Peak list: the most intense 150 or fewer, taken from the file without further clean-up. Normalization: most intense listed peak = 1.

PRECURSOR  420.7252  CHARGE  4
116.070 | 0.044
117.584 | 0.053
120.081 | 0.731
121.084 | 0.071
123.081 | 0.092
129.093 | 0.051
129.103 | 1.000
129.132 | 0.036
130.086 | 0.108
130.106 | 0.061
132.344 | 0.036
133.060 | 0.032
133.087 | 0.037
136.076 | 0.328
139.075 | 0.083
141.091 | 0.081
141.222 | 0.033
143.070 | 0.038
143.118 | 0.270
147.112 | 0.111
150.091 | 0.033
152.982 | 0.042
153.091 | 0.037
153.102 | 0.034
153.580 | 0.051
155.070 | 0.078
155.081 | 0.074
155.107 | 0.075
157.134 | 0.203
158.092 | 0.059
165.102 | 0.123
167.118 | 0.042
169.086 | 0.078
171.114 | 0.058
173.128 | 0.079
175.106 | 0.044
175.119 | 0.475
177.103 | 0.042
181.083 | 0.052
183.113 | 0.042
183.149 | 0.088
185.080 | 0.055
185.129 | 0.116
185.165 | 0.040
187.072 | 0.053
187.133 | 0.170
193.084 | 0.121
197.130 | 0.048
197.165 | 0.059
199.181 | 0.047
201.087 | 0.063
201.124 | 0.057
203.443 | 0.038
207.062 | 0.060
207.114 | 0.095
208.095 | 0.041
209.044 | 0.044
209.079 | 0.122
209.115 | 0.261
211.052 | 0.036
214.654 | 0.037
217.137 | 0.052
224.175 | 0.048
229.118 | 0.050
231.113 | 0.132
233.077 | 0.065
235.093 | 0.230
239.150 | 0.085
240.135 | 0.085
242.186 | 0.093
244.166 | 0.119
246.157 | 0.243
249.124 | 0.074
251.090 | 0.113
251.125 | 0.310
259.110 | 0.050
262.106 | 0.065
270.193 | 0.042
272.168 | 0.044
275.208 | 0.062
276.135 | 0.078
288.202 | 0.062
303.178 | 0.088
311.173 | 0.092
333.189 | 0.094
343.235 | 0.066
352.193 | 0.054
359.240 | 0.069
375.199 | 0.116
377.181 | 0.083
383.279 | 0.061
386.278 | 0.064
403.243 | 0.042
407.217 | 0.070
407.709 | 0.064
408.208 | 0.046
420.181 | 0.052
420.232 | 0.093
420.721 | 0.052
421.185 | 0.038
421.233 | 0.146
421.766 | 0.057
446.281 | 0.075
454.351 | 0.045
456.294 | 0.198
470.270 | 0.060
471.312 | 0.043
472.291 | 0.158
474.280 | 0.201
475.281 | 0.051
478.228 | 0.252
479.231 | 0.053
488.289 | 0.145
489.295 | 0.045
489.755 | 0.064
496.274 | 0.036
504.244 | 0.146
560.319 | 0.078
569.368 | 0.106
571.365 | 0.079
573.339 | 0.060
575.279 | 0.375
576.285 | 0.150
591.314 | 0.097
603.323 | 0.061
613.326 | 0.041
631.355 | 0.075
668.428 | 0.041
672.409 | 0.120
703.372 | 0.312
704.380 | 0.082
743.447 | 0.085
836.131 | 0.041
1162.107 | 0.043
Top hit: KITMVEFQKAEEAR (99%)
Mods: none; Formula: C73H122N20O23S; Monoisotopic mass: 1678.8712 Da; Mass error: +0.3 ppm; Explained intensity: 27%; Protein match: Band 7 domain-containing protein (NITMOv2_1147, A0A0K2G9F0); Residues: 200-213; Protein's organism: Nitrospira moscoviensis; Neutral mass: 1678.872 Da; Residues whose order the peaks leave open: K1-I2, F7-Q8
Peak assignments: 120.081 imm(F) | 121.084 imm(F) isotope | 158.092 y1-NH3 | 175.119 y1 | 224.175 b2-H2O | 242.186 b2 | 246.157 y2 | 343.235 b3 | 352.193 y6²⁺ | 375.199 y3 | 407.217 y7-H2O²⁺ | 407.709 y7-NH3²⁺ | 408.208 y7-NH3²⁺ isotope | 446.281 a4 | 474.280 b4 | 475.281 b4 isotope | 489.755 y8²⁺ | 504.244 y4 | 573.339 b5 | 575.279 y5 | 576.285 y5 isotope | 703.372 y6 | 704.380 y6 isotope

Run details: The sample was obtained from Nitrospira moscoviensis. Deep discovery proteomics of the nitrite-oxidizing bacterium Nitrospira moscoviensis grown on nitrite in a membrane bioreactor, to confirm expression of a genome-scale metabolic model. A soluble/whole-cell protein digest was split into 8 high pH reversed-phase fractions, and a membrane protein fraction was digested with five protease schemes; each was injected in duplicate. Conditions of this sample: strain: M-1; genome: NZ_CP011801.1; material: cells; medium: NOB mineral salts medium with nitrite; setting: membrane bioreactor, steady state; extract: membrane protein fraction (DDM solubilised). Cleavage enzyme: trypsin. The measurements were made on Q Exactive.